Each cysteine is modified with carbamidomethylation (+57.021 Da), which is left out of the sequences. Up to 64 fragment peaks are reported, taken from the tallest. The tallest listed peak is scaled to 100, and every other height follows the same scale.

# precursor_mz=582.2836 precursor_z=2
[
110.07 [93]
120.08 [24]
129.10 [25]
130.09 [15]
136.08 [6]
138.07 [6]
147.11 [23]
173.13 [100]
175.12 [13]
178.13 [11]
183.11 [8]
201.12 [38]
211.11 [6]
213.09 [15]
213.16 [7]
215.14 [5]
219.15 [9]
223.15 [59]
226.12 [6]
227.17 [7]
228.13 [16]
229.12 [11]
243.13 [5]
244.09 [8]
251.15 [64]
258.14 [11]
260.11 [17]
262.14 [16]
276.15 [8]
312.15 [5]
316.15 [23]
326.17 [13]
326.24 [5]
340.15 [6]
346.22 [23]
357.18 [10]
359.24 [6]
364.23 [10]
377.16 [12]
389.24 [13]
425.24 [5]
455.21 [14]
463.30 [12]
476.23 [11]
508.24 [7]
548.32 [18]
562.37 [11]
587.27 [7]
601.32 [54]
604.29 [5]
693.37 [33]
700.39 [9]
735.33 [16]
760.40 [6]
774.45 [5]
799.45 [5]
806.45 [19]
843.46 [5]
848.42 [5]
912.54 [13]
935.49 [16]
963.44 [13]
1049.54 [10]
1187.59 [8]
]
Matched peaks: y1 +K at 147.11, y2 +D at 262.14, y3 +D at 377.16, y4 +V at 476.23, y5 +Q at 604.29, y6 +M at 735.33, y7 +I at 848.42, y8 +D at 963.44, b2 +SL at 201.12, b3 +D at 316.15, y1-18 at 129.10, y1-17 at 130.09, y5-17 at 587.27, b2-18 at 183.11, a2 at 173.13
Best match: SLDIMQVDDK [very strong]
Molecular formula: C48H82N12O19S | Error: -1.2 ppm | Explained intensity: 30% | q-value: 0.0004 | Peptide ends: one end was not made by the enzyme | Stretches of unproven order: S1-L2

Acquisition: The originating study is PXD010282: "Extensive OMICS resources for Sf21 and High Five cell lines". Species in the dataset: Spodoptera frugiperda and Trichoplusia ni. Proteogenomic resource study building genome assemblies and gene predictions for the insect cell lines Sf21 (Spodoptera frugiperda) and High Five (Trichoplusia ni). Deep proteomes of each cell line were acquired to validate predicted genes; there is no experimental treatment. Protein cleavage by trypsin. Note that fragments of known charge are reported as if singly charged.